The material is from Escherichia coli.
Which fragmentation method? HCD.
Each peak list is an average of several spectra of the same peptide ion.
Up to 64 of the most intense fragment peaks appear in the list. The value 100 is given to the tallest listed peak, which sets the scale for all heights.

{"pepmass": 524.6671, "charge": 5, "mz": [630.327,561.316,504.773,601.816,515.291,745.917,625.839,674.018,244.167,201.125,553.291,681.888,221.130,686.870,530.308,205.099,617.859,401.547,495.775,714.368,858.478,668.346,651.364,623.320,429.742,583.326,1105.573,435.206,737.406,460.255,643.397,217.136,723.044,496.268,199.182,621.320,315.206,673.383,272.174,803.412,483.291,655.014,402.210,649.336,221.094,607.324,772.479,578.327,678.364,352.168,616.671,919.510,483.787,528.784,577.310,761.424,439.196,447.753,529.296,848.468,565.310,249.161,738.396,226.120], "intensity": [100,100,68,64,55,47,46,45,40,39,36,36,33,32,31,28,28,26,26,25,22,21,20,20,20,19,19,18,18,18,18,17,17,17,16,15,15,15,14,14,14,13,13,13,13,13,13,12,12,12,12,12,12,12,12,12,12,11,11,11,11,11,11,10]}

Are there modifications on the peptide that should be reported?
No modification to report.

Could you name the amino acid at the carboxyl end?
R, that is, arginine.

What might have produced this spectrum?
FGFTFGDDNKQQILNSRPEHIR - 0.99

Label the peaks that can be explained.
m/z 205.10: b2
m/z 352.17: b3
m/z 435.21: b4-H2O
m/z 447.75: y7 2+
m/z 483.29: int(QQIL)
m/z 504.77: y8 2+
m/z 561.32: y9 2+
m/z 578.33: y14 3+
m/z 616.67: y15 3+
m/z 617.86: y10 2+
m/z 651.36: y5
m/z 655.01: y16 3+
m/z 674.02: y17 3+
m/z 681.89: y11 2+
m/z 723.04: y18 3+
m/z 737.41: y12-NH3 2+
m/z 745.92: y12 2+
m/z 858.48: y14-NH3 2+